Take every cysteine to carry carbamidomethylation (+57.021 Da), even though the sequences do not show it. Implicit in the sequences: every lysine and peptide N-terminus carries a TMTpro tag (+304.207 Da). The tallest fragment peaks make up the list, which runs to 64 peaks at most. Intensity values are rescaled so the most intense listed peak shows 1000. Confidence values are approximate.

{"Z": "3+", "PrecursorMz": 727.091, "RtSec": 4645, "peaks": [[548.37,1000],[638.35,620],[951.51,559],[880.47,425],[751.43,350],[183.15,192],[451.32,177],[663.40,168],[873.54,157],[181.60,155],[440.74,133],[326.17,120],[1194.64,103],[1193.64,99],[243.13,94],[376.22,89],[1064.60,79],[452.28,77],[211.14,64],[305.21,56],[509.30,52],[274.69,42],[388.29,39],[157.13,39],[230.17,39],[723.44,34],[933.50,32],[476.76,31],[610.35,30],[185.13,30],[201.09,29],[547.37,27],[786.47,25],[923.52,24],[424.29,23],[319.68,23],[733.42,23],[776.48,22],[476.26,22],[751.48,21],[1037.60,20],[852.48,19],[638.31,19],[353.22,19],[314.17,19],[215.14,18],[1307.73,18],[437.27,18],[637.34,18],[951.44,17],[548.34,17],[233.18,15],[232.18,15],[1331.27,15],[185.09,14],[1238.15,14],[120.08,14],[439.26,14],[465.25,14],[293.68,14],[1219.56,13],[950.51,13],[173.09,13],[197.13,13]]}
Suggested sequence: FGEIEAIELPIDPK [high, 99%]
Chemical formula: C89[13C]14H165N17[15N]4O29
Theoretical neutral mass: 2178.2433 Da
Share of listed intensity explained: 85%
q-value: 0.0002
Termini: one end was not made by the enzyme
Residues whose order the peaks leave open: none
Fragment ions: 548.37 is y2; 638.35 is b3; 951.51 is b6; 880.47 is b5; 751.43 is b4; 183.15 is internal LP-CO; 451.32 is y1; 663.40 is y3; 873.54 is y5; 326.17 is internal PID; 1194.64 is b8 M+1; 1193.64 is b8; 243.13 is internal EI; 1064.60 is b7; 452.28 is b1; 211.14 is internal LP; 305.21 is cleaved tag; 509.30 is b2; 274.69 is y2^2; 157.13 is internal AI-CO; 723.44 is a4; 933.50 is b6-H2O; 610.35 is a3; 185.13 is internal AI; 201.09 is internal EA; 923.52 is a6; 424.29 is a1; 733.42 is b4-H2O; 776.48 is y4; 852.48 is a5; 314.17 is internal IEA; 215.14 is internal EI-CO; 437.27 is y5^2; 120.08 is imm(F); 439.26 is internal LPID; 173.09 is internal EA-CO

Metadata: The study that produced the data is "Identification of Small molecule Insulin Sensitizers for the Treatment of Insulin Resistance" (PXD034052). Species: Mus musculus. Conditions of this sample: multiplex: pooled TMTpro-16plex channels of mixed experimental conditions. The proteins were cleaved with trypsin. MS instrument: Orbitrap Eclipse | fragmentation: HCD.